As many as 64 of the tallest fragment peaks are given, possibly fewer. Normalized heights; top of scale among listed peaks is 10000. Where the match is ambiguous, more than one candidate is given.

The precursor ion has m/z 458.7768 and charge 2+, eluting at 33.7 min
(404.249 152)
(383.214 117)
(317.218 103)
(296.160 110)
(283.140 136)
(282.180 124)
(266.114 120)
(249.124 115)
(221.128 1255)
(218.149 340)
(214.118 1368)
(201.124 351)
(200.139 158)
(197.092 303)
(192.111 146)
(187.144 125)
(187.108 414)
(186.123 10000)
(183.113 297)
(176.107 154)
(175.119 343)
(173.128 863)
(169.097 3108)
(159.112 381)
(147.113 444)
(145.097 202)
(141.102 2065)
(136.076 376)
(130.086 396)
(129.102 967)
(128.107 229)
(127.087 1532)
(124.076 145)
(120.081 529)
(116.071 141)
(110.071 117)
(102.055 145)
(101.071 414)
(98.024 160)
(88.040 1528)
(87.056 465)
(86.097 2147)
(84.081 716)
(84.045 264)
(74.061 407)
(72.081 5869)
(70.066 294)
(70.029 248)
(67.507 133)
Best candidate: NVSVLSVAK
Estimated probability: 0.99
Alternative assignments: none found
Modifications: none
Monoisotopic mass: 915.5389 Da
Cleavages seen: 5 of 8
Source protein: Glycosyl transferases group 1 family protein (BG04_3406, A0A0B6AVE4)
Location: 519-527
Neutral mass: 915.539 Da
Labelled peaks: 72.08 -> immonium V, 84.08 -> immonium K-NH3, 86.10 -> immonium L/I, 87.06 -> a_1, 129.10 -> y_1-H2O, 130.09 -> y_1-NH3, 147.11 -> y_1, 159.11 -> int VS-CO, 169.10 -> int VS-H2O, 186.12 -> a_2, 187.11 -> int VS, 197.09 -> b_2-NH3, 200.14 -> y_2-H2O, 201.12 -> y_2-NH3, 214.12 -> b_2, 218.15 -> y_2, 283.14 -> b_3-H2O, 317.22 -> y_3, 404.25 -> y_4

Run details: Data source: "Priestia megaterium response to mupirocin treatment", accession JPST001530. The origin of the sample is Priestia megaterium NBRC 15308 = ATCC 14581. Proteomic analysis of Priestia megaterium cells on a Q Exactive mass spectrometer. The sample: strain: NBRC 15308 (ATCC 14581). Digestion: trypsin. The instrument in this experiment was Q Exactive.